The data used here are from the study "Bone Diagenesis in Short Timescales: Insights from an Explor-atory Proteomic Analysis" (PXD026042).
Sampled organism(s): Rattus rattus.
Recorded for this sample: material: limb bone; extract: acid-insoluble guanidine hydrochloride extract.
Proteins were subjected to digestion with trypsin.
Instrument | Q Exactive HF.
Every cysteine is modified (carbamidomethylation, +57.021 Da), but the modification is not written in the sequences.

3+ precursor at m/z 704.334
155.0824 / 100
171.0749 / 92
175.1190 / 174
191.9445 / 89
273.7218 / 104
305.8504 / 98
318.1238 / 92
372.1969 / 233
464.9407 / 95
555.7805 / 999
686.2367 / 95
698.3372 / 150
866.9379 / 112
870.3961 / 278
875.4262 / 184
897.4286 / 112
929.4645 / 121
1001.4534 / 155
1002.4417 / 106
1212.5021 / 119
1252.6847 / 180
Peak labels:
- y1 +R, 175.1190
- y7, 897.4286
- y9²⁺ +GR, 555.7805
- y15²⁺, 870.3961
- b3 +SQR, 372.1969
- b9, 1001.4534
- y2-NH3, 318.1238
- prec-H2O³⁺, 698.3372
Possible identities:
- SQRPLCGSDGRTYAQVCR (prob. 0.60)
- anything else (prob. 0.40)
Neutral mass: 2109.980 Da